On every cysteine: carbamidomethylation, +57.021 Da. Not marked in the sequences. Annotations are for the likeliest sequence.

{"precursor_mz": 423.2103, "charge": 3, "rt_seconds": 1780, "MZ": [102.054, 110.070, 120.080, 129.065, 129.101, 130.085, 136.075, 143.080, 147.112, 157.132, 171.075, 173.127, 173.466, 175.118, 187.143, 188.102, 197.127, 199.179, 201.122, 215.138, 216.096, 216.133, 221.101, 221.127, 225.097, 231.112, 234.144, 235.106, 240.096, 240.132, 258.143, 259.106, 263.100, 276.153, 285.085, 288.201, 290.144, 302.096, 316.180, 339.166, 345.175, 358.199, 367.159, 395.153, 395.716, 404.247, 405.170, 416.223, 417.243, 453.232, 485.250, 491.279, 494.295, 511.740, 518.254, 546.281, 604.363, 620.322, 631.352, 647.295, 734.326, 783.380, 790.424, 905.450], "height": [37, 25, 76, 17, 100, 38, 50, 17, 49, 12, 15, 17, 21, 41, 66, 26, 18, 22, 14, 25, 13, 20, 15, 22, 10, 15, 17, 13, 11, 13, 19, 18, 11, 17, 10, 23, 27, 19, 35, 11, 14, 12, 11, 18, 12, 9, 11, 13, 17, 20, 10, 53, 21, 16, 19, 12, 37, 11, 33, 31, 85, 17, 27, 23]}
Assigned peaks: 129.10 is y1-18 | 120.08 is imm. F | 491.28 is y4 | 147.11 is y1 | 130.09 is y1-17 | 604.36 is y5 | 102.05 is imm. E | 790.42 is y7 | 188.10 is a2 | 905.45 is y8 | 453.23 is y8(2+) | 258.14 is y2-18 | 302.10 is int(DGE) | 518.25 is y9-17(2+) | 276.15 is y2 | 345.18 is int(SKE) | 216.10 is b2 | 358.20 is y6-18(2+) | 395.72 is y7(2+) | 404.25 is y3
Call: NTFDGEISKEK (prob. 0.99)
Modified residues: none
Formula: C54H86N14O21
Calculated mass: 1266.6092 Da
Cleavages seen: 8 of 10
Protein: protein disulfide-isomerase (H4Q32_012008, A0ABQ8MKT8)
Protein's organism: Labeo rohita
Measured neutral mass: 1266.609 Da
Residues the ladder does not order: N1-T2, G5-E6

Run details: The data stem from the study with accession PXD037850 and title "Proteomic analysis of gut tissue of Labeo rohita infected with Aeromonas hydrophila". The sample comes from Labeo rohita. Sample conditions: material: intestine tissue; treatment: vehicle (PBS injection); time: 48 hours post infection. For digestion, trypsin was used. These are HCD spectra acquired on Orbitrap Fusion.